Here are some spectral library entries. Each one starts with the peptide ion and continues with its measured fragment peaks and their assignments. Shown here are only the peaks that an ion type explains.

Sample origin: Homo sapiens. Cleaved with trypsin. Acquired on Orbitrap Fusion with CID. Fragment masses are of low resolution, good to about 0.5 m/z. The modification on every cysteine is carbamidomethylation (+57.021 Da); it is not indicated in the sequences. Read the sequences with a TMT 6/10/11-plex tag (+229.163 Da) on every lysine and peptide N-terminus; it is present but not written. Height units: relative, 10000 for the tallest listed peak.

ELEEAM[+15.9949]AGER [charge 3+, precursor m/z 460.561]
474.9 ... 10000 b6++; 432.2 ... 7173 y4
361.2 ... 5605 y3; 401.3 ... 5288 b5++
510.4 ... 5073 b7++; 579.3 ... 4983 y5
730.3 ... 4077 b4; 325.8 ... 2874 y6++
290.1 ... 2825 y5++; 801.3 ... 2249 b5
601.3 ... 2145 b3; 433.3 ... 2107 y4 M+1
365.9 ... 1713 b4++; 650.3 ... 1174 y6
472.3 ... 1141 b2; 731.4 ... 806 b4 M+1
390.2 ... 704 y7++; 362.3 ... 626 y3 M+1
580.5 ... 499 y5 M+1; 651.3 ... 492 y6 M+1
802.3 ... 445 b5 M+1; 175.1 ... 371 y1
304.2 ... 354 y2
How sure: 99%

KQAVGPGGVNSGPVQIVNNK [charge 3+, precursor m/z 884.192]
857.4 ... 10000 a4; 918.1 ... 5517 b15++
853.9 ... 4520 b14++; 703.3 ... 3333 y4
974.3 ... 3126 b16++; 755.8 ... 3022 b12++
786.2 ... 2922 b3; 727.4 ... 2632 b11++
816.3 ... 2584 y5; 376.2 ... 2295 y1
604.3 ... 2193 y3; 683.9 ... 2030 b10++
626.9 ... 1860 b9++; 1023.4 ... 1557 y19-H2O++
577.3 ... 1495 b8++; 1026.4 ... 1471 y7-NH3
1197.4 ... 1321 y9; 874.5 ... 1259 y16-H2O++
How sure: 99%

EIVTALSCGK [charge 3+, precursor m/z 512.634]
472.5 ... 10000 b7++; 429.2 ... 9189 b6++
506.9 ... 8726 prec-H2O+++; 433.3 ... 7461 y2
593.3 ... 3220 y3; 376.3 ... 3188 y1
297.2 ... 2583 y3++; 463.4 ... 2559 b7-H2O++
680.3 ... 2140 y4; 743.4 ... 2107 b5
856.4 ... 1866 b6; 434.3 ... 1583 y2 M+1
594.3 ... 1327 y3 M+1; 744.3 ... 1212 b5 M+1
363.3 ... 1205 b5-H2O++; 397.5 ... 1155 y5++
681.3 ... 998 y4 M+1; 552.7 ... 855 b8++
372.3 ... 848 b5++; 377.4 ... 611 y1 M+1
662.4 ... 418 y4-H2O
How sure: 99%

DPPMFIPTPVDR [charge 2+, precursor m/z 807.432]
1269.4 ... 10000 y11; 345.2 ... 4258 b1
635.5 ... 4106 y11++; 1270.6 ... 3518 y11 M+1
930.4 ... 2139 b6; 684.3 ... 2072 y6
1439.7 ... 1422 b11; 789.5 ... 1133 a5
463.8 ... 912 y8-H2O++; 817.3 ... 906 b5
798.5 ... 901 prec-H2O++; 780.5 ... 864 y7-NH3
944.3 ... 744 y8; 1128.3 ... 620 b8
670.4 ... 486 b4; 685.4 ... 421 y6 M+1
1075.4 ... 351 y9; 1440.7 ... 348 b11 M+1
486.3 ... 305 y4; 442.3 ... 276 b2
How sure: 99%